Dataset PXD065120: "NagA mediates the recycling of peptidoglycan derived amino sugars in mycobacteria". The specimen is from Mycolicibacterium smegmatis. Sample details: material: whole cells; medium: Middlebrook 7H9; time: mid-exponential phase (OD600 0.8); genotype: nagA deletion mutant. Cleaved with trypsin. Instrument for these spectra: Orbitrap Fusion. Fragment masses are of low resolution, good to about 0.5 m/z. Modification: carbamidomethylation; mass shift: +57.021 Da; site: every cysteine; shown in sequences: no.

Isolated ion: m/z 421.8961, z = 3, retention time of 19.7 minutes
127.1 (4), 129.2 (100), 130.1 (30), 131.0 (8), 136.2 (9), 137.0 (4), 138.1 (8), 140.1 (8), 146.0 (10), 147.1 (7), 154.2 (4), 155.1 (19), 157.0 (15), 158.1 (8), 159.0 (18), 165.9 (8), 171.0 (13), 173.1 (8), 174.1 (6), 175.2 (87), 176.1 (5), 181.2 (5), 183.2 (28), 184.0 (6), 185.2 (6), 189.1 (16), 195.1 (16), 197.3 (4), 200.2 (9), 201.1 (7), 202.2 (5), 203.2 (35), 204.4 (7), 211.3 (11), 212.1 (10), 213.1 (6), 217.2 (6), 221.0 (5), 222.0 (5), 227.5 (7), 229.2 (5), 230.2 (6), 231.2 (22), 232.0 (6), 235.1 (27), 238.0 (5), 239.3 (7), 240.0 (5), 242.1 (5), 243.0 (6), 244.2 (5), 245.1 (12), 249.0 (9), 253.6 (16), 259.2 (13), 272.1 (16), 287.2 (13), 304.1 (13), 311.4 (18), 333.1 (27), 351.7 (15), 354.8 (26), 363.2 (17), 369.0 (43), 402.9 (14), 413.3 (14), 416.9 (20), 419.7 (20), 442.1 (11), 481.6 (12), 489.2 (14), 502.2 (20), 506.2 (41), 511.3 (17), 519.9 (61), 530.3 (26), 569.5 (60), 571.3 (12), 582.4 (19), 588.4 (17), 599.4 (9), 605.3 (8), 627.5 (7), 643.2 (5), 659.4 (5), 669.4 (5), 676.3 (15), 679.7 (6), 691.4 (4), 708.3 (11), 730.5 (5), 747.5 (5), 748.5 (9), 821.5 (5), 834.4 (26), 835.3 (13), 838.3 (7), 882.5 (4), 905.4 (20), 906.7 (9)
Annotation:
175.2 → y1
369.0 → y3
506.2 → y4
605.3 → y5
676.3 → y6
747.5 → y7
834.4 → y8
905.4 → y9
259.2 → b5++
588.4 → b6
659.4 → b7
413.3 → b4-NH3
200.2 → a2
489.2 → y4-NH3 or a5
835.3 → y8 13C
Sequence: KVMASAAVHGHR, probability 0.99
Modifications: none; Calculated mass: 1262.6666 Da; Bonds covered: 8 of 11; Measured neutral mass: 1262.666 Da; Residues the ladder does not order: K1-M3, G10-H11